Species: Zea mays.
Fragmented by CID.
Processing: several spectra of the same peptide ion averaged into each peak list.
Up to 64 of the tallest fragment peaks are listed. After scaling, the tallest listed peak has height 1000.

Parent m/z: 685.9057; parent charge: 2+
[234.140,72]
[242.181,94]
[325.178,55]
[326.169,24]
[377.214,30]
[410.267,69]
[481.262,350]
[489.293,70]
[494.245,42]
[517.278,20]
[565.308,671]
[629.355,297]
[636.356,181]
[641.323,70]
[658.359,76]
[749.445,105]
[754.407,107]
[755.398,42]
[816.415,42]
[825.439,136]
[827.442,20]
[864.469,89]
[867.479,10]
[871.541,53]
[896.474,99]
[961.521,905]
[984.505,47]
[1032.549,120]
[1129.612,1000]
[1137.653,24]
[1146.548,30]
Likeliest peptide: LKPAPDIFLAASK [0.99]
Modifications: none | Chemical formula: C65H107N15O17 | Calculated monoisotopic mass: 1369.7969 Da | Share of listed intensity explained: 84% | Cleavages seen: 9 of 12 | Order not fixed by the main ion series: L9-A11, S12-K13
What each peak is: {"1129.612": "y11", "961.521": "y9", "565.308": "y11(2+)", "481.262": "y9(2+)", "629.355": "y12(2+)", "636.356": "y6", "1032.549": "y10", "749.445": "y7", "242.181": "b2", "864.469": "y8", "234.140": "y2", "641.323": "int(PAPDIF)", "489.293": "y5", "410.267": "b4", "494.245": "int(PAPDI)", "326.169": "int(PDI)", "1137.653": "b11"}